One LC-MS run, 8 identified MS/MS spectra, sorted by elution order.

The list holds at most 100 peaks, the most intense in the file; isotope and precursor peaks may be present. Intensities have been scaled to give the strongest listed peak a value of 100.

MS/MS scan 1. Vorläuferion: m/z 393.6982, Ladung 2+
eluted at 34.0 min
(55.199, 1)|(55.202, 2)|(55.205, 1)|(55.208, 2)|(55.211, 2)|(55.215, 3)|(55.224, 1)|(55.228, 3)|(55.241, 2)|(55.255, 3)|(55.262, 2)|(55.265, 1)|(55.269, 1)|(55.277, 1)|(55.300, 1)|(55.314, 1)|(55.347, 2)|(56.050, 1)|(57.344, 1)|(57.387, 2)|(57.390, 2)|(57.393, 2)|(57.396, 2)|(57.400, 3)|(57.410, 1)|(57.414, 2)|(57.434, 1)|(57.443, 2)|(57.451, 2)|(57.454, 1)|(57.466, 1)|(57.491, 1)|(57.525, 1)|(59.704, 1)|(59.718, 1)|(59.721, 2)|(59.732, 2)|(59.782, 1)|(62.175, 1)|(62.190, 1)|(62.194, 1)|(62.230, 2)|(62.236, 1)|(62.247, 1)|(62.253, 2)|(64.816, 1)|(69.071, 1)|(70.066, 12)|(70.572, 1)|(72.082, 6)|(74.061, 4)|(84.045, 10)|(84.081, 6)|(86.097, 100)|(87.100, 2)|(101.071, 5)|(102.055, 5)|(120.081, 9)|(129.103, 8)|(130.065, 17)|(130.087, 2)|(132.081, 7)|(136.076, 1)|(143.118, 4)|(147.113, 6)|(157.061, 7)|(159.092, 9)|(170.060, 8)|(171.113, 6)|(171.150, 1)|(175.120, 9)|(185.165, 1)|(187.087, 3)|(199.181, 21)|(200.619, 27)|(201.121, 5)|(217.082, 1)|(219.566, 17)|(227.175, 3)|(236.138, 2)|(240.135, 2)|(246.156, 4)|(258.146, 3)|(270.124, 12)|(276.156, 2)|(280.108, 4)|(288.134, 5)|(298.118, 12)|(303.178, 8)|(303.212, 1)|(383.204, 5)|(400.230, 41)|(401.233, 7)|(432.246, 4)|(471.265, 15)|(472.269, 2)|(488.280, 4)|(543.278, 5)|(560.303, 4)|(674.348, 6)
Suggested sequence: EWAPGAR - confident
Calculated monoisotopic mass: 785.3820 Da
Error: -0.2 ppm
Matched intensity: 33%
Fragment matches: 175.120 -> y1+, 246.156 -> y2+, 303.178 -> y3+, 400.230 -> y4+, 200.619 -> y4++, 471.265 -> y5+, 236.138 -> y5++, 383.204 -> y4-NH3+, 298.118 -> b2-H2O+, 102.055 -> a1+, 288.134 -> a2+, 70.066 -> immonium P, 84.045 -> immonium E-H2O, 159.092 -> immonium W, 201.121 -> y4++ M+1, 401.233 -> y4+ M+1, 472.269 -> y5+ M+1

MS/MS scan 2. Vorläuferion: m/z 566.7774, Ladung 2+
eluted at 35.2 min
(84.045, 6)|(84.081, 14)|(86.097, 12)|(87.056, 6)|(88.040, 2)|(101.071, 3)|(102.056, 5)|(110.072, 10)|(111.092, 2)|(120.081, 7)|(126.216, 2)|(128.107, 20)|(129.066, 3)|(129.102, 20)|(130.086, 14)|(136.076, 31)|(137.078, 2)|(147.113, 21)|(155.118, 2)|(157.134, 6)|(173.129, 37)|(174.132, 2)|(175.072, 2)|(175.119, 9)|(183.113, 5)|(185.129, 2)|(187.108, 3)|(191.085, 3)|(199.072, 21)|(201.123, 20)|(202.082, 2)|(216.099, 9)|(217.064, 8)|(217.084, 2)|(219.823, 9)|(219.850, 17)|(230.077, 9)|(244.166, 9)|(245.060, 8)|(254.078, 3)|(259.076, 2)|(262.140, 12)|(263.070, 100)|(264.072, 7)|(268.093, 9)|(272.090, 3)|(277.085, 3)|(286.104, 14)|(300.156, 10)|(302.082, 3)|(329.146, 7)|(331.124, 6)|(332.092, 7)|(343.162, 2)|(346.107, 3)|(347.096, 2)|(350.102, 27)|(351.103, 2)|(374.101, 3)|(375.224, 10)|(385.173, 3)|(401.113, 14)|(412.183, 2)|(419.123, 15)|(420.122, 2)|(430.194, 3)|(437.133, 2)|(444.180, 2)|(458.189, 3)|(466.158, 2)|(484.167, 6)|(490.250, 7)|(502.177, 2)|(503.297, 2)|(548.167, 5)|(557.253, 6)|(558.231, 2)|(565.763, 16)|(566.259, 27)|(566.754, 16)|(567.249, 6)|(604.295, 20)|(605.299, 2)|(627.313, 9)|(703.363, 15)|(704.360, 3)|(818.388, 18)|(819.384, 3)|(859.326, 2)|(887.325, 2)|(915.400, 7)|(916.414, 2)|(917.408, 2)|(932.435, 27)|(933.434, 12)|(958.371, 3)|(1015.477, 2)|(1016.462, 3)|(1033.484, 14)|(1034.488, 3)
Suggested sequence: VTNDVNDLDK - confident
Calculated monoisotopic mass: 1131.5408 Da
Error: -0.5 ppm
Matched intensity: 37%
Fragment matches: 147.113 -> y1+, 262.140 -> y2+, 375.224 -> y3+, 490.250 -> y4+, 604.295 -> y5+, 703.363 -> y6+, 818.388 -> y7+, 932.435 -> y8+, 1033.484 -> y9+, 201.123 -> b2+, 430.194 -> b4+, 129.102 -> y1-H2O+, 130.086 -> y1-NH3+, 915.400 -> y8-NH3+, 1015.477 -> y9-H2O+, 1016.462 -> y9-NH3+, 183.113 -> b2-H2O+, 412.183 -> b4-H2O+, 173.129 -> a2+, 329.146 -> int. NDV, 331.124 -> int. TND, 343.162 -> int. NDL, 458.189 -> int. NDLD, 84.081 -> immonium K-NH3, 86.097 -> immonium L/I, 87.056 -> immonium N, 88.040 -> immonium D, 174.132 -> a2+ M+1, 605.299 -> y5+ M+1, 704.360 -> y6+ M+1, 819.384 -> y7+ M+1, 933.434 -> y8+ M+1, 1034.488 -> y9+ M+1

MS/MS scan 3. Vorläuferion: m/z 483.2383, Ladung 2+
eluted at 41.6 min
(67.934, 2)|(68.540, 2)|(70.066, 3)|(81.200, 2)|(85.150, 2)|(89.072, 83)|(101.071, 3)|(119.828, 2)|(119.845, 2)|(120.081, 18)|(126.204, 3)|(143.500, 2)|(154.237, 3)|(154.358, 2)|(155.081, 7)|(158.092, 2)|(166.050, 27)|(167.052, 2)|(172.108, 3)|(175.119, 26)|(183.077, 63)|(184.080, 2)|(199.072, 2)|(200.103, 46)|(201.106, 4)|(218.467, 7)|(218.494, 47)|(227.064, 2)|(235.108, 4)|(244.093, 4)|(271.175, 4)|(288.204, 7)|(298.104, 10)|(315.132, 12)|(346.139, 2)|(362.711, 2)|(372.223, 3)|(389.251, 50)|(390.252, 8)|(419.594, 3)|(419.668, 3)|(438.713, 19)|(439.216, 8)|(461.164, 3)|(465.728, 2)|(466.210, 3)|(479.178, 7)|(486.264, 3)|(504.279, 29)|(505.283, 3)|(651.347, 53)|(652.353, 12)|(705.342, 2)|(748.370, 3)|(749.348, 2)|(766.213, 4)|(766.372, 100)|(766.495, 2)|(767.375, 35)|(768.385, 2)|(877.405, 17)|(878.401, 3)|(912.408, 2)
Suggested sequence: AQDFDTLR - confident
Calculated monoisotopic mass: 964.4614 Da
Error: +0.7 ppm
Matched intensity: 71%
Fragment matches: 175.119 -> y1+, 288.204 -> y2+, 389.251 -> y3+, 504.279 -> y4+, 651.347 -> y5+, 766.372 -> y6+, 200.103 -> b2+, 315.132 -> b3+, 158.092 -> y1-NH3+, 271.175 -> y2-NH3+, 372.223 -> y3-NH3+, 486.264 -> y4-H2O+, 748.370 -> y6-H2O+, 749.348 -> y6-NH3+, 877.405 -> y7-NH3+, 438.713 -> y7-H2O++, 183.077 -> b2-NH3+, 298.104 -> b3-NH3+, 172.108 -> a2+, 244.093 -> int. QD, 479.178 -> int. DFDT, 101.071 -> immonium Q, 120.081 -> immonium F, 184.080 -> b2-NH3+ M+1, 201.106 -> b2+ M+1, 390.252 -> y3+ M+1, 439.216 -> y7-H2O++ M+1, 505.283 -> y4+ M+1, 652.353 -> y5+ M+1, 767.375 -> y6+ M+1, 768.385 -> y6+ M+2, 878.401 -> y7-NH3+ M+1

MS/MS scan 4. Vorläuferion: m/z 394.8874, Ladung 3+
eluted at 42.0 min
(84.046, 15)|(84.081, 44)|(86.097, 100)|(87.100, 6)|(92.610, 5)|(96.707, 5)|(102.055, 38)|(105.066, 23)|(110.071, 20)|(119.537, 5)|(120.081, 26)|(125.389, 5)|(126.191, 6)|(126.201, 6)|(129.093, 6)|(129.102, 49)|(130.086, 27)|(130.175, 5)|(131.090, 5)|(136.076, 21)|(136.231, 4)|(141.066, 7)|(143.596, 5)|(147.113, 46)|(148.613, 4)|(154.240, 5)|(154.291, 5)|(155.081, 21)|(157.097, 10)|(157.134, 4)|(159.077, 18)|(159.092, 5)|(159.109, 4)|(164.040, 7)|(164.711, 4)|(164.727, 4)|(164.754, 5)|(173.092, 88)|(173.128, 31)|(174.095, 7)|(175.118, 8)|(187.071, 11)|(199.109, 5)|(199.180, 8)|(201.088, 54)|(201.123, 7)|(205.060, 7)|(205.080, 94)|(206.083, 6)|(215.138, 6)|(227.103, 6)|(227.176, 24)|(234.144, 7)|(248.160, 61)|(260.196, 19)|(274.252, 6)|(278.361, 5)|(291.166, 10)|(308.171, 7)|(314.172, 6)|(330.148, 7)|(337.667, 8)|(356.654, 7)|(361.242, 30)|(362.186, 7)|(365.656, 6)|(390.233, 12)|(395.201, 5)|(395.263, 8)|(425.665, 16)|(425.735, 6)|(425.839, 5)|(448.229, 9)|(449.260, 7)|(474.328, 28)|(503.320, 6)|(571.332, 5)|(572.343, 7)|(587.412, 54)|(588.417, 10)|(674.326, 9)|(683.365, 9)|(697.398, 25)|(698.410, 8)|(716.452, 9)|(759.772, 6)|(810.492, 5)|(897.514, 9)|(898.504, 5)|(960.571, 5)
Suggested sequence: VGESLGHIVGSK - confident
Calculated monoisotopic mass: 1181.6404 Da
Error: -0.1 ppm
Matched intensity: 32%
Fragment matches: 147.113 -> y1+, 234.144 -> y2+, 291.166 -> y3+, 390.233 -> y4+, 503.320 -> y5+, 697.398 -> y7+, 897.514 -> y9+, 449.260 -> y9++, 157.097 -> b2+, 130.086 -> y1-NH3+, 129.102 -> a2+, 308.171 -> int. LGH, 395.201 -> int. SLGH, 84.046 -> immonium E-H2O, 84.081 -> immonium K-NH3, 86.097 -> immonium L/I, 102.055 -> immonium E, 110.071 -> immonium H, 87.100 -> immonium L/I M+1, 131.090 -> y1-NH3+ M+1

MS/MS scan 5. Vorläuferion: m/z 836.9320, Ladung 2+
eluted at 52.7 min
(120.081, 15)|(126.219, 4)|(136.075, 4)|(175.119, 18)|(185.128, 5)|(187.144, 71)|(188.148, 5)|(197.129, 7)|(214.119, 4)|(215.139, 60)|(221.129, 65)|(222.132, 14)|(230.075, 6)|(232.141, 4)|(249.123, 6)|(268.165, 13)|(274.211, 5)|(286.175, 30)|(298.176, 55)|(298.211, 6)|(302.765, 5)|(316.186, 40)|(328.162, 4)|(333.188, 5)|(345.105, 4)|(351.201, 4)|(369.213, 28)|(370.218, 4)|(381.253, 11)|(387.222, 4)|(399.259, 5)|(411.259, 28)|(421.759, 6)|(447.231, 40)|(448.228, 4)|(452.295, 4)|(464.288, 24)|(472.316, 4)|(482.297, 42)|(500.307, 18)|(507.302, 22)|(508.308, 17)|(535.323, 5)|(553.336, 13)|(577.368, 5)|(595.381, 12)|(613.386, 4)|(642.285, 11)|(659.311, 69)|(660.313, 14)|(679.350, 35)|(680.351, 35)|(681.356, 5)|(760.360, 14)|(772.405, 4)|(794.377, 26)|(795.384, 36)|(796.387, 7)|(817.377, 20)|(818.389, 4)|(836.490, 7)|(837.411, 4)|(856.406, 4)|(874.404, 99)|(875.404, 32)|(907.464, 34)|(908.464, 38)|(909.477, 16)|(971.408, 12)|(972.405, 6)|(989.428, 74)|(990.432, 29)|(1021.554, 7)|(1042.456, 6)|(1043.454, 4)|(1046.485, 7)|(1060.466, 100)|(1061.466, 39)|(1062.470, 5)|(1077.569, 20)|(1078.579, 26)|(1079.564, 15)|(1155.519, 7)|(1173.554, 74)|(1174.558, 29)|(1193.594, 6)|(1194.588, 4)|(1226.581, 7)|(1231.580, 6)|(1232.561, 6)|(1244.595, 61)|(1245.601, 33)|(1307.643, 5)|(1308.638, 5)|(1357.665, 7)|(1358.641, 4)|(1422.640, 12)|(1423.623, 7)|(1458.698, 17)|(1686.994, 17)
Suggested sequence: TITIALADGGTPDNTGR - confident
Calculated monoisotopic mass: 1671.8428 Da
Error: +4.0 ppm
Matched intensity: 67%
Fragment matches: 175.119 -> y1+, 232.141 -> y2+, 333.188 -> y3+, 447.231 -> y4+, 659.311 -> y6+, 760.360 -> y7+, 817.377 -> y8+, 874.404 -> y9+, 989.428 -> y10+, 1060.466 -> y11+, 1173.554 -> y12+, 1244.595 -> y13+, 1357.665 -> y14+, 679.350 -> y14++, 1458.698 -> y15+, 215.139 -> b2+, 316.186 -> b3+, 500.307 -> b5+, 613.386 -> b6+, 642.285 -> y6-NH3+, 971.408 -> y10-H2O+, 1042.456 -> y11-H2O+, 1155.519 -> y12-H2O+, 1226.581 -> y13-H2O+, 197.129 -> b2-H2O+, 298.176 -> b3-H2O+, 411.259 -> b4-H2O+, 482.297 -> b5-H2O+, 595.381 -> b6-H2O+, 187.144 -> a2+, 472.316 -> a5+, 185.128 -> int. IA, 230.075 -> int. DN, 268.165 -> int. TIA-H2O, 286.175 -> int. TIA, 298.211 -> int. IAL, 399.259 -> int. ITIA, 188.148 -> a2+ M+1, 660.313 -> y6+ M+1, 875.404 -> y9+ M+1, 972.405 -> y10-H2O+ M+1, 990.432 -> y10+ M+1, 1043.454 -> y11-H2O+ M+1, 1061.466 -> y11+ M+1, 1062.470 -> y11+ M+2, 1174.558 -> y12+ M+1, 1245.601 -> y13+ M+1

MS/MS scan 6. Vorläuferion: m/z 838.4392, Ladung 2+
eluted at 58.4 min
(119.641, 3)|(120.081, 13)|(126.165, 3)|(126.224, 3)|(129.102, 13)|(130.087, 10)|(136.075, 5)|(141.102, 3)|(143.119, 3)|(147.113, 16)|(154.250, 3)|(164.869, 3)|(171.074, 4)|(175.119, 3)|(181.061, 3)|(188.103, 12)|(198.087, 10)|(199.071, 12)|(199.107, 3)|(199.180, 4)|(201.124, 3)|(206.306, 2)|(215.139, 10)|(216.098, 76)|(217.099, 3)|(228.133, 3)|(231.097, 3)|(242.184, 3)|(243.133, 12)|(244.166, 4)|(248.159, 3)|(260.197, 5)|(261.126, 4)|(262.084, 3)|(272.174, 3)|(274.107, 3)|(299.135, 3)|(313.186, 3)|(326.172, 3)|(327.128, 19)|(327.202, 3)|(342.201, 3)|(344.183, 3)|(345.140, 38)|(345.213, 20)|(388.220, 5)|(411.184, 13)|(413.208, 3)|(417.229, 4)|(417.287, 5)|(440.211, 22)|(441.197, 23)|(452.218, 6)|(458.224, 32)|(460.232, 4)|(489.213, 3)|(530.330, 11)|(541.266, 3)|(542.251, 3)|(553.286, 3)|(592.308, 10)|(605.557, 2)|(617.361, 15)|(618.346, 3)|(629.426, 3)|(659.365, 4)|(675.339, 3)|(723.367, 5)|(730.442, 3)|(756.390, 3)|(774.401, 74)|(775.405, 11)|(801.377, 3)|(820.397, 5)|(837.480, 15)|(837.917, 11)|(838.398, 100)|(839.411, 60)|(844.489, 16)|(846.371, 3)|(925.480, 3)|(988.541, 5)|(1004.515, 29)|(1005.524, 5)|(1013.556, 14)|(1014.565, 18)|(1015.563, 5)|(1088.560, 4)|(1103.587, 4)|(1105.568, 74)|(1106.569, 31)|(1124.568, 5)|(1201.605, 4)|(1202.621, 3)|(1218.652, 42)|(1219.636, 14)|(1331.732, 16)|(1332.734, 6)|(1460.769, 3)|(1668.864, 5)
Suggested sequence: NTELITC(+57.02)NLSGNVLK - confident
Calculated monoisotopic mass: 1674.8611 Da
Error: +1.7 ppm
Matched intensity: 52%
Fragment matches: 147.113 -> y1+, 260.197 -> y2+, 530.330 -> y5+, 617.361 -> y6+, 730.442 -> y7+, 844.489 -> y8+, 1004.515 -> y9+, 1105.568 -> y10+, 553.286 -> y10++, 1218.652 -> y11+, 1331.732 -> y12+, 1460.769 -> y13+, 216.098 -> b2+, 345.140 -> b3+, 458.224 -> b4+, 129.102 -> y1-H2O+, 130.087 -> y1-NH3+, 242.184 -> y2-H2O+, 198.087 -> b2-H2O+, 199.071 -> b2-NH3+, 327.128 -> b3-H2O+, 440.211 -> b4-H2O+, 441.197 -> b4-NH3+, 188.103 -> a2+, 201.124 -> int. LS, 215.139 -> int. IT, 228.133 -> int. NL, 231.097 -> int. TE, 243.133 -> int. EL, 262.084 -> int. TC(+57.02), 326.172 -> int. TEL-H2O, 327.202 -> int. NVL, 344.183 -> int. TEL, 489.213 -> int. ITC(+57.02)N, 217.099 -> b2+ M+1, 1005.524 -> y9+ M+1, 1106.569 -> y10+ M+1, 1332.734 -> y12+ M+1

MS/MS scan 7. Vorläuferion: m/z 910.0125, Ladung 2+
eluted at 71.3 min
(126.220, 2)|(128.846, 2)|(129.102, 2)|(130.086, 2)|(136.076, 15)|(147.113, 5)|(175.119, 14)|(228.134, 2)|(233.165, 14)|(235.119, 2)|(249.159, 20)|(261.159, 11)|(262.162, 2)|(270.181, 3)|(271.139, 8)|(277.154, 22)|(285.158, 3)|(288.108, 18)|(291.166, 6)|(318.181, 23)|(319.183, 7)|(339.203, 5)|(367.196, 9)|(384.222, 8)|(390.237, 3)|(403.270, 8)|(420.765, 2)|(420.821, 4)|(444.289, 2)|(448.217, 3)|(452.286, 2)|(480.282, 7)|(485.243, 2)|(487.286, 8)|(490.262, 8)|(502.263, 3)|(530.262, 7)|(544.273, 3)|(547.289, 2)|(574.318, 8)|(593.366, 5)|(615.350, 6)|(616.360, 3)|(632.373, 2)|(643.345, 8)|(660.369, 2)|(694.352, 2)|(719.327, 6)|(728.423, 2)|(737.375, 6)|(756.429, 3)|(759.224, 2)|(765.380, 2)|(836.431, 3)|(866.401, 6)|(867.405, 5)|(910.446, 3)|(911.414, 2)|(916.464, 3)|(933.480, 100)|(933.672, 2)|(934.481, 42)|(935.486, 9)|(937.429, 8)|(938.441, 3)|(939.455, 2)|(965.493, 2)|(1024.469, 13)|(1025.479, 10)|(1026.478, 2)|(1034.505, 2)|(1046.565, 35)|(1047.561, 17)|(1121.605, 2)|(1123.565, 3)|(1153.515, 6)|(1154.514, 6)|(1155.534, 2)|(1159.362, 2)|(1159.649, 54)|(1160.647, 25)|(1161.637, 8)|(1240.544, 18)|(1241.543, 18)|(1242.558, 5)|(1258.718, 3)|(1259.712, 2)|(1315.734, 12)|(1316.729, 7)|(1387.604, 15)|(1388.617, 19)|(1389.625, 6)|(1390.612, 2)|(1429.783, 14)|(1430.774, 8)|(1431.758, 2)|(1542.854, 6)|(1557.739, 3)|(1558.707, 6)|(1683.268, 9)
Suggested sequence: IYLNGVLLPAANLYER - confident
Calculated monoisotopic mass: 1818.0040 Da
Error: +3.6 ppm
Matched intensity: 53%
Fragment matches: 175.119 -> y1+, 694.352 -> y5+, 765.380 -> y6+, 836.431 -> y7+, 933.480 -> y8+, 1046.565 -> y9+, 1159.649 -> y10+, 1258.718 -> y11+, 1315.734 -> y12+, 1429.783 -> y13+, 1542.854 -> y14+, 277.154 -> b2+, 390.237 -> b3+, 660.369 -> b6+, 916.464 -> y8-NH3+, 544.273 -> b5-NH3+, 643.345 -> b6-NH3+, 756.429 -> b7-NH3+, 249.159 -> a2+, 632.373 -> a6+, 228.134 -> int. LN, 270.181 -> int. GVL, 271.139 -> int. NGV, 285.158 -> int. LNG, 384.222 -> int. LNGV, 448.217 -> int. YLNG, 136.076 -> immonium Y, 934.481 -> y8+ M+1, 935.486 -> y8+ M+2, 1047.561 -> y9+ M+1, 1160.647 -> y10+ M+1, 1259.712 -> y11+ M+1, 1316.729 -> y12+ M+1

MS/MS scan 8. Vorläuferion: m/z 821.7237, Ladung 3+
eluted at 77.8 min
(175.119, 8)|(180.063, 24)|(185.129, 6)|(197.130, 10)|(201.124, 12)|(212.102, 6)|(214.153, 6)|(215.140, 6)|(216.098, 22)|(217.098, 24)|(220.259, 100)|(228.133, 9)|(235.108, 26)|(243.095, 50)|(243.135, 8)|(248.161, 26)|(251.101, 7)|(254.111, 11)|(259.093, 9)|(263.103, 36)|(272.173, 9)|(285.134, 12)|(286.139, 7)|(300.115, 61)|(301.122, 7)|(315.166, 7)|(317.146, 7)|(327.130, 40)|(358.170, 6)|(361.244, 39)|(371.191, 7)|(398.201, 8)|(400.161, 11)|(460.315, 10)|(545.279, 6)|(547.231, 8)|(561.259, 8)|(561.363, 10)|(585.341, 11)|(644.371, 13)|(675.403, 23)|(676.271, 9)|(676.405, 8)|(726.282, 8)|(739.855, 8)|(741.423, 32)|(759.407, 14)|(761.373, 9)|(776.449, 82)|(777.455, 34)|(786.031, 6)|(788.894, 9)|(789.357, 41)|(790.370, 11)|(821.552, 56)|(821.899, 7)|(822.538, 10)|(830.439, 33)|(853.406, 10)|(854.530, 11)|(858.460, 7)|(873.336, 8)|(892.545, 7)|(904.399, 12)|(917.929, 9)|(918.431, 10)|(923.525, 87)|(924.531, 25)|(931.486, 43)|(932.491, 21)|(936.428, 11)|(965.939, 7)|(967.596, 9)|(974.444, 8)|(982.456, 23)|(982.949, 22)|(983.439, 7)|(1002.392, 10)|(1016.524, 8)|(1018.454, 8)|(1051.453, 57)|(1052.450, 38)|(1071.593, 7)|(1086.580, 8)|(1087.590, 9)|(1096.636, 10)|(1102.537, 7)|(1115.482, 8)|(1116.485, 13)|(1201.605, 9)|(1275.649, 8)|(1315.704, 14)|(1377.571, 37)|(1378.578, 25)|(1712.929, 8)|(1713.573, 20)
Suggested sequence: FDIEFHFDPNDYFTNTVLTK - confident
Calculated monoisotopic mass: 2462.1430 Da
Error: +2.5 ppm
Matched intensity: 42%
Fragment matches: 248.161 -> y2+, 361.244 -> y3+, 460.315 -> y4+, 561.363 -> y5+, 675.403 -> y6+, 776.449 -> y7+, 923.525 -> y8+, 1086.580 -> y9+, 1201.605 -> y10+, 263.103 -> b2+, 789.357 -> b6+, 936.428 -> b7+, 1051.453 -> b8+, 1377.571 -> b11+, 358.170 -> b3-H2O+, 235.108 -> a2+, 315.166 -> int. NTV, 317.146 -> int. TNT, 327.130 -> int. DPN, 400.161 -> int. HFD, 547.231 -> int. FHFD, 676.405 -> y6+ M+1, 777.455 -> y7+ M+1, 924.531 -> y8+ M+1, 1052.450 -> b8+ M+1, 1087.590 -> y9+ M+1, 1378.578 -> b11+ M+1

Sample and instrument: Species of origin: Drosophila melanogaster. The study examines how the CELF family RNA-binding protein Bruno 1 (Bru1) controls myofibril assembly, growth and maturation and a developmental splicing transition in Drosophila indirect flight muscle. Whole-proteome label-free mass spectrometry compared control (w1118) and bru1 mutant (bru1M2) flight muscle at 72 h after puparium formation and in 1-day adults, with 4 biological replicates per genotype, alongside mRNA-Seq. Enzyme: trypsin. Instrument: Q Exactive HF (fragmentation by HCD).